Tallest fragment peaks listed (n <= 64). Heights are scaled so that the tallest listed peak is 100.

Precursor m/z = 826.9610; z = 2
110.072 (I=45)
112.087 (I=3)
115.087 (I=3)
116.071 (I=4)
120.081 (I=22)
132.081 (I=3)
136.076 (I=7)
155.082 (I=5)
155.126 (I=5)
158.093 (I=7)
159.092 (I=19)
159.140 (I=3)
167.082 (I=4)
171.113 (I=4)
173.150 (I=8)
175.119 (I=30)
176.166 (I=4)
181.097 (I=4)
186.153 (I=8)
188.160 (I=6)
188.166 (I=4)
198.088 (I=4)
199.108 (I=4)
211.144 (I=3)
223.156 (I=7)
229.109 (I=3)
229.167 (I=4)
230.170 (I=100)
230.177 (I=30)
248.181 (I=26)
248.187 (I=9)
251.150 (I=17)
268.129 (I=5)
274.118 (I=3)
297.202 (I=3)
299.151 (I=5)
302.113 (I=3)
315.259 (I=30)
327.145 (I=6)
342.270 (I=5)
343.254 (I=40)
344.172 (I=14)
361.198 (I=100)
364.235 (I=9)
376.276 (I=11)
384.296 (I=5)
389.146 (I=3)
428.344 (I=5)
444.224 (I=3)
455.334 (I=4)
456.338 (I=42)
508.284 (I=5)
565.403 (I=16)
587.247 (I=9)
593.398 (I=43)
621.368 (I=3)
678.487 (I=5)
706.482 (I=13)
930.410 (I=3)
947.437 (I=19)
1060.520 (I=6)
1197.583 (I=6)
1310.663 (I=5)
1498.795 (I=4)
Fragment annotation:
110.072	immonium H
112.087	immonium R-NH3
158.093	y1-NH3
159.092	immonium W
171.113	int PT-CO
175.119	y1
181.097	int PT-H2O
199.108	int PT
211.144	int LP
223.156	int LH-CO
230.170	intact tag
251.150	int LH
274.118	int SW
302.113	int WD
315.259	a1
343.254	b1
344.172	y2-NH3
361.198	y2
364.235	int LHL
389.146	int SWD
428.344	a2
456.338	b2
565.403	a3
587.247	int PTSWD
593.398	b3
678.487	a4
706.482	b4
930.410	y7-NH3
947.437	y7
1060.520	y8
1197.583	y9
1310.663	y10
Proposed peptide: [+229.1629]-ILHLPTSWDWR
How sure: high
Molecular formula: C76[13C]4H118N19[15N]O18
Calculated mass: 1651.9038 Da
Bonds covered: 6 of 10
Taxon: Homo sapiens
Neutral mass: 1651.907 Da
Residues whose order the peaks leave open: P5-D9

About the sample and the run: The biological source of the sample is Homo sapiens. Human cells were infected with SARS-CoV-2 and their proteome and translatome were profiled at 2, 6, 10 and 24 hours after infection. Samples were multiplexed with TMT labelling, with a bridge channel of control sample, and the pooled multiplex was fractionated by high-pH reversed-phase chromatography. Recorded for this sample: run type: fraction series; material: cells; fraction: 8. Digestion was done with trypsin. Acquisition: HCD on Q Exactive HF.